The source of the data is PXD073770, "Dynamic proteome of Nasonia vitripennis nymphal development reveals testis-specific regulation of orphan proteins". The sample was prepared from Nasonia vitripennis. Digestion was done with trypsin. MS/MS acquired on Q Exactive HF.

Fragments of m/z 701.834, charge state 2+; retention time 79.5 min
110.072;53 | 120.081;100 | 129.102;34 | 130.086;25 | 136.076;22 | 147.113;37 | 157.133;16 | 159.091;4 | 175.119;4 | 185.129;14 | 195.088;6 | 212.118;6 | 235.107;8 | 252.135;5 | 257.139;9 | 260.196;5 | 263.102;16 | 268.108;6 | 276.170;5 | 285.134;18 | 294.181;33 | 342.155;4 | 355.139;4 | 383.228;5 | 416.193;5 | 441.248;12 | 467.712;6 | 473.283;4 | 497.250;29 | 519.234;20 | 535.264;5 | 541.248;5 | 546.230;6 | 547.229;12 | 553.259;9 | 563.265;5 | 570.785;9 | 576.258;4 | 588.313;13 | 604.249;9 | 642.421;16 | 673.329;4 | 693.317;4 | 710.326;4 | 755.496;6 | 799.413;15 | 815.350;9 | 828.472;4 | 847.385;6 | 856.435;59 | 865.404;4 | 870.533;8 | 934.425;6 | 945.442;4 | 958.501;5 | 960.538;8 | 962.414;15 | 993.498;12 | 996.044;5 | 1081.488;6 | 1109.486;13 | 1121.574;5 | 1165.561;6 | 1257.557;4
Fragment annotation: [(147.113, "y1"), (294.181, "y2"), (441.248, "y3"), (588.313, "y4"), (799.413, "y6"), (856.435, "y7"), (993.498, "y8"), (497.250, "y8(2+)"), (570.785, "y9(2+)"), (263.102, "b2"), (547.229, "b4"), (604.249, "b5"), (815.350, "b7"), (962.414, "b8"), (1109.486, "b9"), (129.102, "y1-H2O"), (130.086, "y1-NH3"), (276.170, "y2-H2O"), (342.155, "b6-H2O(2+)"), (235.107, "a2"), (519.234, "a4"), (576.258, "a5"), (934.425, "a8"), (1081.488, "a9"), (693.317, "precursor-NH3(2+)"), (195.088, "internal HG"), (257.139, "internal FH-CO"), (285.134, "internal FH"), (416.193, "internal GPNF"), (110.072, "imm H"), (120.081, "imm F")]
Putative IDs:
* FDFHGPNFFFK (near certain, 99%)
Mods: none
Elemental formula: C72H87N15O15
Bonds covered: 8 of 10
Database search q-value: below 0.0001
Protein: Uncharacterized protein (100118565, A0A7M6UW47)
Residues whose order the peaks leave open: F1-D2, P6-N7